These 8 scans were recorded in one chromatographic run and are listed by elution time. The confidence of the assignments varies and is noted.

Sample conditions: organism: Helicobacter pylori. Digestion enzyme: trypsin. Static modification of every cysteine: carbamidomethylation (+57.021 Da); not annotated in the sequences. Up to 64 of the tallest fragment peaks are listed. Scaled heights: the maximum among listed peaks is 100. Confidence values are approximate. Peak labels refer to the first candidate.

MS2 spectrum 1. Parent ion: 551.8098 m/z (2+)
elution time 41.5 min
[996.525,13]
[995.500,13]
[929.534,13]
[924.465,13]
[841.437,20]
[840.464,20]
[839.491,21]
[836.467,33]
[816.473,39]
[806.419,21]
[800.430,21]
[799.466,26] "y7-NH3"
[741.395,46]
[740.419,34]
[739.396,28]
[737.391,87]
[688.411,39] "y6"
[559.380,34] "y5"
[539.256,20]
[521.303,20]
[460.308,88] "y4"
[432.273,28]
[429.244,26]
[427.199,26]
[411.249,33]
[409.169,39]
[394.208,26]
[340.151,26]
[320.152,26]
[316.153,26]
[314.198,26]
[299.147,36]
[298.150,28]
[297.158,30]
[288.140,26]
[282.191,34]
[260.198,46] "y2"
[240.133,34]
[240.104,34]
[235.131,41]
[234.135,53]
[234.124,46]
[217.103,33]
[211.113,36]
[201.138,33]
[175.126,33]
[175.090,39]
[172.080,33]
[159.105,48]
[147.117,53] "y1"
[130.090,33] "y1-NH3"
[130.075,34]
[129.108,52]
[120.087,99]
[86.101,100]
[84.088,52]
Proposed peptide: GNDKEVSILK (confidence 0.90)
Modifications: none | Theoretical neutral mass: 1101.6030 Da | Mass error: +1.9 ppm | Matched intensity: 16% | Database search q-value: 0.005

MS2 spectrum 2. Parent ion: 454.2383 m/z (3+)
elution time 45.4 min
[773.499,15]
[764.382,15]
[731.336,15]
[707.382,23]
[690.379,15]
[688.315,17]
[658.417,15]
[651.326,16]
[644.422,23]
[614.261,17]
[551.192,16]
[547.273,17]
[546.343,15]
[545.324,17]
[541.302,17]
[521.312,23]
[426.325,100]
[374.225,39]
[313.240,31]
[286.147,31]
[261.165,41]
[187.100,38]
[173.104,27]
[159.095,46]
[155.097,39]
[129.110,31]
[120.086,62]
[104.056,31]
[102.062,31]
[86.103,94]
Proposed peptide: unknown

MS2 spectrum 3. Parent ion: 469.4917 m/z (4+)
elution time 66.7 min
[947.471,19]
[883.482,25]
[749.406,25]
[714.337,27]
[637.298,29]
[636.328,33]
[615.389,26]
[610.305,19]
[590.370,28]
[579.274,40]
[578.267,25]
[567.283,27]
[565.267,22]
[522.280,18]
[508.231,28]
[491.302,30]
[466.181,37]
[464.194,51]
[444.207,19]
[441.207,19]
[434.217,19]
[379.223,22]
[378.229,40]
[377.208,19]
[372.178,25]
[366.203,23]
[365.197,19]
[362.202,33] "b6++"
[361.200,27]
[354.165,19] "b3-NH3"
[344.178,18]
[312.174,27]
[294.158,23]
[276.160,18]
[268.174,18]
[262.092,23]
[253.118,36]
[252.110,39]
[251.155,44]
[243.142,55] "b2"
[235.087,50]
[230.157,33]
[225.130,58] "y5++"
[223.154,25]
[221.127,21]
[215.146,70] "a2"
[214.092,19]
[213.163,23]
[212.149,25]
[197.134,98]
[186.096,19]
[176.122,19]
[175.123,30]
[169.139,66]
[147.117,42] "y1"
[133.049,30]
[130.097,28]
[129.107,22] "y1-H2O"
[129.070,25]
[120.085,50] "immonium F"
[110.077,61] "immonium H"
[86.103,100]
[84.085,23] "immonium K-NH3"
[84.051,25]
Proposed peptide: ELQKHSASLLFGDTGSGK (confidence 0.80) / EIELSCPVANM(+15.99)GAQLVK (confidence 0.10)

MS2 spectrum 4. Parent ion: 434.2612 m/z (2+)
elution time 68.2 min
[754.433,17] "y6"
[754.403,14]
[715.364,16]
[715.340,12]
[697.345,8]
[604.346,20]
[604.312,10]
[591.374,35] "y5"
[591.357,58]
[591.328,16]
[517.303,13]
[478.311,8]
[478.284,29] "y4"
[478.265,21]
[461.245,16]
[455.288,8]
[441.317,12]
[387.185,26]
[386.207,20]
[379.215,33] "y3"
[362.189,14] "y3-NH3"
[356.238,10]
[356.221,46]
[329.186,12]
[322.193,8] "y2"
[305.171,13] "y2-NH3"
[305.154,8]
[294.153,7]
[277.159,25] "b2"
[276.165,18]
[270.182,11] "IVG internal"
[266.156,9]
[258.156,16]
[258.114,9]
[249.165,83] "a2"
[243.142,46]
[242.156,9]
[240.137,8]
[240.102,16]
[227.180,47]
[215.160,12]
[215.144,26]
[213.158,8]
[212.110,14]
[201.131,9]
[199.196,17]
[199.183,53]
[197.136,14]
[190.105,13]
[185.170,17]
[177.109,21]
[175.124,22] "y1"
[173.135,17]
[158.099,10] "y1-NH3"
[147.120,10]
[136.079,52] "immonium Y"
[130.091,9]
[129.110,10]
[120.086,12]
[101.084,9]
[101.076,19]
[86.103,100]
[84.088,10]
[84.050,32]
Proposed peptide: LYIVGFR (confidence 0.95)
Modifications: none | Theoretical neutral mass: 866.5014 Da | Mass error: +7.4 ppm | Matched intensity: 27% | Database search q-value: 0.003

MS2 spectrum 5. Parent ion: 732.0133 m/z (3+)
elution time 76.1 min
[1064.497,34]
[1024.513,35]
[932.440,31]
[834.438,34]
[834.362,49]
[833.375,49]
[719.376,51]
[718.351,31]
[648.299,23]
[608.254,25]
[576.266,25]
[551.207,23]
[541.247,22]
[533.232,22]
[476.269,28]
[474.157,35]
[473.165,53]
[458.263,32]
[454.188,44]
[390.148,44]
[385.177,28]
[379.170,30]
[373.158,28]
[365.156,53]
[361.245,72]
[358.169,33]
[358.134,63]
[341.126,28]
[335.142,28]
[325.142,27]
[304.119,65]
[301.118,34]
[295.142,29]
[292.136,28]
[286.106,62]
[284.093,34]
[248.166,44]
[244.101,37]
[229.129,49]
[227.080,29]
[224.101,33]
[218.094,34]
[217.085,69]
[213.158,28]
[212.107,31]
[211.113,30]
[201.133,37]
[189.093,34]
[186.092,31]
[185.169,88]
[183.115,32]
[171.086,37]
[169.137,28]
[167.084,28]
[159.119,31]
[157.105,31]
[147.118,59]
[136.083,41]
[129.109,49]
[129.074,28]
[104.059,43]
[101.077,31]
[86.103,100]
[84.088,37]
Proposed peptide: unassigned

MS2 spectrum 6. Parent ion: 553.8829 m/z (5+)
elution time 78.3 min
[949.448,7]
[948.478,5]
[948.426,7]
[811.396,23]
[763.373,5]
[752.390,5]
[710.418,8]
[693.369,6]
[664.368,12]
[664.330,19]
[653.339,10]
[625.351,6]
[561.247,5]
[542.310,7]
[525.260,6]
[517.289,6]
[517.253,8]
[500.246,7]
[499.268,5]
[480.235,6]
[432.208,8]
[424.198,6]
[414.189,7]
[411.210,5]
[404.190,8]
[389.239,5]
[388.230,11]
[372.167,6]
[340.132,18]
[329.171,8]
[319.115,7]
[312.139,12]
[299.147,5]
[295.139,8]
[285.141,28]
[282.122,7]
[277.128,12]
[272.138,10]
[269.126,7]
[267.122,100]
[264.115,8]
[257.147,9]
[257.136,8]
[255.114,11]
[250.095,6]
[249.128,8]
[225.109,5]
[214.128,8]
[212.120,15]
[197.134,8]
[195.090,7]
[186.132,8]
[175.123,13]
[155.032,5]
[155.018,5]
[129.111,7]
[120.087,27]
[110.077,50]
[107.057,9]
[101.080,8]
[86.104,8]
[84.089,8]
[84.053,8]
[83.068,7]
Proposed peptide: no peptide assigned

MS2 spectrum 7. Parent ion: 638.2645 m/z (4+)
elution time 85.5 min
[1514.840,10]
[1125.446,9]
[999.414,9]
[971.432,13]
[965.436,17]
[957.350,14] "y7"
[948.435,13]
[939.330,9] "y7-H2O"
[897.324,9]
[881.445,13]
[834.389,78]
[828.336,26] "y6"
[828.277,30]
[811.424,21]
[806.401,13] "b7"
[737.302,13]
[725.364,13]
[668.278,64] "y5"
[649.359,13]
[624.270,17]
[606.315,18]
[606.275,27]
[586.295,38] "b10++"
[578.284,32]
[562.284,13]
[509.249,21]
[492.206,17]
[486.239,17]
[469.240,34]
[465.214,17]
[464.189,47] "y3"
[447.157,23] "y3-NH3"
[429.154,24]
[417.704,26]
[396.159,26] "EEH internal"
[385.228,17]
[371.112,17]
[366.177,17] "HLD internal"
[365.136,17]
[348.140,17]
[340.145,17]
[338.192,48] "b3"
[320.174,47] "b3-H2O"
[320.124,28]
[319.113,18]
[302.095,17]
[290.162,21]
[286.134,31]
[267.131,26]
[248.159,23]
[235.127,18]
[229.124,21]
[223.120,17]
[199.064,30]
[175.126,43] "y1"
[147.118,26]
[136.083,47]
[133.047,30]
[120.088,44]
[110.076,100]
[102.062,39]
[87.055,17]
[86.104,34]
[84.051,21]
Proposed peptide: SIHPIEEHLDMCMECGFCER (confidence 0.90)
Modifications: only the fixed ones | Theoretical neutral mass: 2549.0266 Da | Mass error: +0.9 ppm | Matched intensity: 25% | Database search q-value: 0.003

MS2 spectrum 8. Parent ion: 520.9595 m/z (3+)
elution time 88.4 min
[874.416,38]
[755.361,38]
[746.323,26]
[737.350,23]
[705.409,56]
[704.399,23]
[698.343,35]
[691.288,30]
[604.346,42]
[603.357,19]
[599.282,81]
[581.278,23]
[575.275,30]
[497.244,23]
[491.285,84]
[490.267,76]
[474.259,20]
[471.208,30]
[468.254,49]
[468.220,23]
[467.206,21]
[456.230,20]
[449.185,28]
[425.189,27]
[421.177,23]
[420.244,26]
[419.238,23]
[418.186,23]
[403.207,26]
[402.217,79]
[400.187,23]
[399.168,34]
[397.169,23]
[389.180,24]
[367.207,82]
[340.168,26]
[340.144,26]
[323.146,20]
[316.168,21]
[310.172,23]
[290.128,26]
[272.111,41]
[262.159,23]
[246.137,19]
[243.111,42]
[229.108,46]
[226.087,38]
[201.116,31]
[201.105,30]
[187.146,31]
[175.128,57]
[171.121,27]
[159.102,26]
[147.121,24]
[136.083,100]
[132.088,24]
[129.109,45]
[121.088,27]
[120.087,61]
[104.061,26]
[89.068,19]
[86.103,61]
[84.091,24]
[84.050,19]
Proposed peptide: unassigned